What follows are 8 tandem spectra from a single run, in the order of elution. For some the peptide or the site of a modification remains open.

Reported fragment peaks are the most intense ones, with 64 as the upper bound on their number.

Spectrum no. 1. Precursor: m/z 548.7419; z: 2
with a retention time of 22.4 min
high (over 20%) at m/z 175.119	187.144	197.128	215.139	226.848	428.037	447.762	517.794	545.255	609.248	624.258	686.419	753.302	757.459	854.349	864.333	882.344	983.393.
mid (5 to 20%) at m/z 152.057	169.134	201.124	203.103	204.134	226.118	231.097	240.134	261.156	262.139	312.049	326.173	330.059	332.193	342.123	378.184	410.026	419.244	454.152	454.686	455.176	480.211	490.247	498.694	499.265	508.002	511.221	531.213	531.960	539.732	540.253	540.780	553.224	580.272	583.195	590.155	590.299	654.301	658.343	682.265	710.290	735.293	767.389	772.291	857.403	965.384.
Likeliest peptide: ITEAVC[Glutathione]R (90%)
Calculated monoisotopic mass: 1095.4689 Da
Precursor error: +0.3 ppm
Cleavages seen: 6 of 6
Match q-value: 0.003
Source protein: Pyruvate kinase I (pykF, P0AD62)
Precursor neutral mass: 1095.469 Da
Order taken from the database: none
What each peak is: 175.119 y1+; 583.195 y2+; 682.265 y3+; 753.302 y4+; 882.344 y5+; 983.393 y6+; 215.139 b2+; 735.293 y4-H2O+; 864.333 y5-H2O+; 965.384 y6-H2O+; 197.128 b2-H2O+; 326.173 b3-H2O+; 187.144 a2+; 539.732 precursor-H2O++

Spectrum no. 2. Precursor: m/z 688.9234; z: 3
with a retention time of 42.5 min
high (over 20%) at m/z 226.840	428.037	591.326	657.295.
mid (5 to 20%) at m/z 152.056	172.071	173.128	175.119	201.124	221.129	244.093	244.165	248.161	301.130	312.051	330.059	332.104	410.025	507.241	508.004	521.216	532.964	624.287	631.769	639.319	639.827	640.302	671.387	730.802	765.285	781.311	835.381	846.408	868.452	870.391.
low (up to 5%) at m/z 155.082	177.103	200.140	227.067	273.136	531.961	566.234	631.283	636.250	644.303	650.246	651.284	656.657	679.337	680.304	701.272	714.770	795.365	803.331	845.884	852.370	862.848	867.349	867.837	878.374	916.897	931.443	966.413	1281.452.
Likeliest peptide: NGC[Carbamidomethyl]GFTFGDGC[Glutathione]HGSDTK (40%) / anything else (60%)
Precursor neutral mass: 2063.748 Da
What each peak is: 248.161 y2+; 507.241 y5+; 644.303 y6+; 1281.452 y10+; 714.770 y11++; 765.285 y12++; 172.071 b2+; 332.104 b3+

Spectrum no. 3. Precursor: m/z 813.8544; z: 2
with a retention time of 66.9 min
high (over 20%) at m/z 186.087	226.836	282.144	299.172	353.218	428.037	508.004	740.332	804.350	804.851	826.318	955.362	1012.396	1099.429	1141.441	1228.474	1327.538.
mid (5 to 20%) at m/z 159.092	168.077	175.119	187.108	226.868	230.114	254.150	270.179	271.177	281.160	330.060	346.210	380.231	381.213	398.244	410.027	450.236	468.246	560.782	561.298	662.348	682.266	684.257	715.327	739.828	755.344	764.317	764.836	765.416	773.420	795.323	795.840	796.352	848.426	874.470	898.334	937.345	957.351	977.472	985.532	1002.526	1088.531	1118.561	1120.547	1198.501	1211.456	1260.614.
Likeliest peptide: MEDC[Carbamidomethyl]IEWTGGVNSK selected as M+1 (75%) / anything else (25%)
Precursor neutral mass: 1625.694 Da (M+1 peak)
What each peak is: 561.298 y6+; 662.348 y7+; 848.426 y8+; 977.472 y9+; 804.350 precursor-H2O++; 804.851 precursor-NH3++; 159.092 imm. W

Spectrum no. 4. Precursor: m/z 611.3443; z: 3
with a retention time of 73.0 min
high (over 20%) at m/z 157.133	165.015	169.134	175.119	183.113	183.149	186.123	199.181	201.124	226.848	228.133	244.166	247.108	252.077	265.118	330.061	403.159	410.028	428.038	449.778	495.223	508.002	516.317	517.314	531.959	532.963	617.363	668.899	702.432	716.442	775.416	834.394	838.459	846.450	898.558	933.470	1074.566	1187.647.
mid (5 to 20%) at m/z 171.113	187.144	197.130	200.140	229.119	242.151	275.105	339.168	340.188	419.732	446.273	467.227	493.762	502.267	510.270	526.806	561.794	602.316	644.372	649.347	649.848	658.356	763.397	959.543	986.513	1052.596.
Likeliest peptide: DLEHPIEVPVGKATLGR selected as M+1 (99%)
Calculated monoisotopic mass: 1829.9999 Da
Cleavages seen: 8 of 16
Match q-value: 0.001
Source protein: ATP synthase subunit beta (atpD, P0ABB6)
Precursor neutral mass: 1831.011 Da (M+1 peak)
Order taken from the database: D1-L2, E3-H4, P5-E7, P9-V10, G11-K12, T14-G16
What each peak is: 175.119 y1+; 446.273 y4+; 517.314 y5+; 702.432 y7+; 898.558 y9+; 449.778 y9++; 668.899 y13++; 229.119 b2+; 495.223 b4+; 834.394 b7+; 933.470 b8+; 649.347 b12-NH3++; 201.124 a2+; 467.227 a4+; 340.188 int PIE; 649.848 b12-NH3++ isotope

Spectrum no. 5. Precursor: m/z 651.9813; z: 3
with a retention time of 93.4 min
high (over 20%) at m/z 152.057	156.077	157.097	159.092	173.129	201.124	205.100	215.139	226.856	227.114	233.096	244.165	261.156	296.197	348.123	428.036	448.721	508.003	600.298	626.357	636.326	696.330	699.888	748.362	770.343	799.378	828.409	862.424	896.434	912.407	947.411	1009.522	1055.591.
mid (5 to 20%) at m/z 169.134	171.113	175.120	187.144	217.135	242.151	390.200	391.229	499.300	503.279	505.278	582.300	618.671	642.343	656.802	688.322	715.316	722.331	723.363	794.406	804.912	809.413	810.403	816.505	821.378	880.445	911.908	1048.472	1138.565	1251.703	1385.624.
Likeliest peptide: LSLTPMGTQAHEWFQAH (75%) / anything else (25%)
Precursor neutral mass: 1952.922 Da
What each peak is: 156.077 y1+; 227.114 y2+; 688.322 y5+; 770.343 y13++; 201.124 b2+; 912.407 y16-NH3++; 296.197 b3-H2O+; 173.129 a2+; 159.092 imm. W

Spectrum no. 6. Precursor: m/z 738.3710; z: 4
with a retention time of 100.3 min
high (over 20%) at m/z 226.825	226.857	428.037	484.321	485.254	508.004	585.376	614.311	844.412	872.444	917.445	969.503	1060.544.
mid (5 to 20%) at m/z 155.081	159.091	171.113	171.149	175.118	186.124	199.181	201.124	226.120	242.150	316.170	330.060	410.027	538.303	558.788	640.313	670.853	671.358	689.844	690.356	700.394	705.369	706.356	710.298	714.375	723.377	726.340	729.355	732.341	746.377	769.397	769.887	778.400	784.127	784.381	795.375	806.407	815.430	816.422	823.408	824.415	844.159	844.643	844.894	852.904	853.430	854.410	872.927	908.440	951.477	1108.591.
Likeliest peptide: ELVEMEVRELLSQYDFPGDDTPIVR (90%)
Calculated monoisotopic mass: 2949.4430 Da
Precursor error: +4.0 ppm
Cleavages seen: 9 of 24
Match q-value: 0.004
Source protein: Elongation factor Tu (tufA, P0A6N3)
Precursor neutral mass: 2949.455 Da
Order taken from the database: E1-L11, S12-D15, P22-V24
What each peak is: 175.118 y1+; 484.321 y4+; 585.376 y5+; 700.394 y6+; 815.430 y7+; 872.444 y8+; 969.503 y9+; 485.254 y9++; 558.788 y10++; 671.358 b11++; 951.477 y9-H2O+; 852.904 y15-H2O++; 706.356 b12-NH3++; 769.887 b13-H2O++

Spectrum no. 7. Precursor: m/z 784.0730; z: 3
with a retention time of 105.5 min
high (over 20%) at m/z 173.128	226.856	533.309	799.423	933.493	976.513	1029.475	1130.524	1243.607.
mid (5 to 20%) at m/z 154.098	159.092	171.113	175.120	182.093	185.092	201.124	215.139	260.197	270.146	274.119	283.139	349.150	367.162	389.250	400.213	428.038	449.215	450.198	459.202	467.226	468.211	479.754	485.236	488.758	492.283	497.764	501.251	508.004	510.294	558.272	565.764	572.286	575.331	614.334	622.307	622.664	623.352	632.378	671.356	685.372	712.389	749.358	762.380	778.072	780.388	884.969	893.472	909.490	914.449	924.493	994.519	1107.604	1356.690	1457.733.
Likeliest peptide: QATT[Dehydrated]TPPTLTLITDDSHWTLR (50%) / QAT[Dehydrated]TTPPTLTLITDDSHWTLR (35%) / anything else (15%)
Source protein: Exopolyphosphatase (ppx, P0AFL8)
Precursor neutral mass: 2349.197 Da
What each peak is, assuming the first: 175.120 y1+; 389.250 y3+; 575.331 y4+; 712.389 y5+; 799.423 y6+; 400.213 y6++; 914.449 y7+; 1029.475 y8+; 1130.524 y9+; 565.764 y9++; 1243.607 y10+; 622.307 y10++; 1356.690 y11+; 1457.733 y12+; 884.969 y15++; 933.493 y16++; 485.236 b5+; 780.388 b8+; 893.472 b9+; 994.519 b10+; 1107.604 b11+; 449.215 y7-NH3++; 924.493 y16-H2O++; 182.093 b2-H2O+; 283.139 b3-H2O+; 367.162 b4-NH3+; 467.226 b5-H2O+; 468.211 b5-NH3+; 762.380 b8-H2O+; 976.513 b10-H2O+; 778.072 precursor-H2O+++; 185.092 int TT[Dehydrated]; 215.139 int TL; 510.294 int PPTLT; 159.092 imm. W

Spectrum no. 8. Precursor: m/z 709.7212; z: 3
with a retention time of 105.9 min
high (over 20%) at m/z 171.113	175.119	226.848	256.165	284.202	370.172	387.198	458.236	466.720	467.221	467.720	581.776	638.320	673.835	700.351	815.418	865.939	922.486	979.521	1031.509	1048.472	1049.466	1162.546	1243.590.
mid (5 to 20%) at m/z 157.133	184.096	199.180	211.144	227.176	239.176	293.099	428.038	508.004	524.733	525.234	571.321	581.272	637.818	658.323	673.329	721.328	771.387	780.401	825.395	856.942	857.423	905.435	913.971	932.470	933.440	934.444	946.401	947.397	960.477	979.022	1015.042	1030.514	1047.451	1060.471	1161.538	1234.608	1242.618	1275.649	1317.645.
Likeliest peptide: VALLTAQINHLQGHFAEHK (90%)
Calculated monoisotopic mass: 2126.1385 Da
Precursor error: +1.5 ppm
Cleavages seen: 6 of 18
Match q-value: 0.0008
Source protein: Small ribosomal subunit protein uS15 (rpsO, Q8X9M2)
Precursor neutral mass: 2126.142 Da
Order taken from the database: V1-A2, A6-I8, N9-Q12, G13-E17, H18-K19
What each peak is: 825.395 y7+; 1317.645 y11+; 815.418 y14++; 865.939 y15++; 979.022 y17++; 171.113 b2+; 922.486 b17++; 467.221 y4-NH3+; 771.387 y13-NH3++; 856.942 y15-H2O++; 857.423 y15-NH3++; 913.971 b17-NH3++; 979.521 y17++ isotope

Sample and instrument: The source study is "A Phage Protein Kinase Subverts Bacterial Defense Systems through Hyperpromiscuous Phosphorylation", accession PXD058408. In terms of species, the sample is from Escherichia coli. Proteins were cut into peptides with trypsin. Precursors were fragmented using HCD.